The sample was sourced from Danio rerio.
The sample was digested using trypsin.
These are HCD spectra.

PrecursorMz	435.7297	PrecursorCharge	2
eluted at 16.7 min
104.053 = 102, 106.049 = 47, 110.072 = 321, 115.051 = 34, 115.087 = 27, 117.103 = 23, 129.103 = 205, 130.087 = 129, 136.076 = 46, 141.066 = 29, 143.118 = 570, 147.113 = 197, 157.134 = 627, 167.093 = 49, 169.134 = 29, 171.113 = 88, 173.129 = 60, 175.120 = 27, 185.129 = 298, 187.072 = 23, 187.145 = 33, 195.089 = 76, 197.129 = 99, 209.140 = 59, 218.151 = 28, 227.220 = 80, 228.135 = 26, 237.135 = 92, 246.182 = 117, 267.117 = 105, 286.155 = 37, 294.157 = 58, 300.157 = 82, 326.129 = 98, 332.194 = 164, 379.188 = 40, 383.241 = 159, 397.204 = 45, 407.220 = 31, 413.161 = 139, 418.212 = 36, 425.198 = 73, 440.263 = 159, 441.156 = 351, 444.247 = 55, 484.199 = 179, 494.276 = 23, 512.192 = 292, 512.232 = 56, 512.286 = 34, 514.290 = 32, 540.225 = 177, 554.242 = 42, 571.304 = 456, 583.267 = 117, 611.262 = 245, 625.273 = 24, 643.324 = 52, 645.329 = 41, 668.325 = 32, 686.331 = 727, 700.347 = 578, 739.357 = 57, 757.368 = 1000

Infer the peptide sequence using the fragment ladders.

The precursor at m/z 435.7297, charge 2+, has a neutral mass of 869.445 Da.

y series, C-terminal end first, starting from the mass of water plus a proton (19.018):
y1 147.113: +128.095 = K
y2 246.182: +99.069 = V
y3 383.241: +137.059 = H
y4 440.263: +57.022 = G
y5 571.304: +131.041 = M
y6 686.331: +115.027 = D
y7 757.368: +71.037 = A
Interval from the last y ion to the full peptide (MH+): 113.08 = L/I

Starting from a proton (1.007), the b series reads from the N-terminus:
b2 185.129: +184.122 = a gap consistent with A + L/I
b3 300.157: +115.028 = D
b(n) 625.273: +325.116 = an unresolved gap
Interval from the last b ion to the full peptide (MH+ less H2O): 227.17 = a gap consistent with K + V

The peptide that matches is IADMGHVK, with a calculated mass of 869.443 Da. The mass differences alone cannot distinguish L from I.

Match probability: 99%
Fragment assignments: imm. M at 104.05, imm. H at 110.07, y1-18 at 129.10, y1-17 at 130.09, y1 at 147.11, a2 at 157.13, GH-28 internal at 167.09, b2 at 185.13, AD internal at 187.07, GH internal at 195.09, HV-28 internal at 209.14, HV internal at 237.14, y2 at 246.18, y5^2 at 286.16, GHV internal at 294.16, b3 at 300.16, MGH internal at 326.13, y7^2 at 379.19, y3 at 383.24, MGHV internal at 425.20, y4 at 440.26, DMGH internal at 441.16, y5 at 571.30, b6 at 625.27, y6-18 at 668.33, y6 at 686.33, y7-18 at 739.36, y7 at 757.37